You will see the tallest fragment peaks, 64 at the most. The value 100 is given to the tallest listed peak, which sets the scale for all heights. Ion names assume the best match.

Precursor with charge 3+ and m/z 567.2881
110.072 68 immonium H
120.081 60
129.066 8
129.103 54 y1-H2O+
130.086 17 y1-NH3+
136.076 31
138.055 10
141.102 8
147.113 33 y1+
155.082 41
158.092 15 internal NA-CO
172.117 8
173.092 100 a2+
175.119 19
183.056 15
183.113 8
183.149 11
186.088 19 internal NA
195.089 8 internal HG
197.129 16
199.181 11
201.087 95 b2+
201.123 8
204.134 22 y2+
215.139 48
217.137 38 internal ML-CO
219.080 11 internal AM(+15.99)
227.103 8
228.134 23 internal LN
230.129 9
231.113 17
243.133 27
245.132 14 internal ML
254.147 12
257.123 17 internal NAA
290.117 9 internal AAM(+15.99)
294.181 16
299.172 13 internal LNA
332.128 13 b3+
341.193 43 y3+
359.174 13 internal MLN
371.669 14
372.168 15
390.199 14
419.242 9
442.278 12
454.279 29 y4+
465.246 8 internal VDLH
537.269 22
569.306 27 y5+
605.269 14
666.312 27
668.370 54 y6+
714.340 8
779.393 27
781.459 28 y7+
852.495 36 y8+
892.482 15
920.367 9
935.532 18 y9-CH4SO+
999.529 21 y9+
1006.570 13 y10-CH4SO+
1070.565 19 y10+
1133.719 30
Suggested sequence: AEMLNAAM(+15.99)AIVDLHGK
Probability correct: 99%
PTMs: oxidation on M8 | Calculated monoisotopic mass: 1698.8433 Da | Backbone bonds with an ion: 12 of 15 | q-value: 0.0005 | Observed mass: 1698.842 Da

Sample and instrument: The study's record names Spodoptera frugiperda and Trichoplusia ni. The sample: strain: Sf21; material: cells; extract: tryptic peptides, high pH reversed-phase prefractionated; method: MaxQuant Andromeda peak list, HCD FTMS. Protein cleavage by trypsin. Note that fragments of known charge are reported as if singly charged.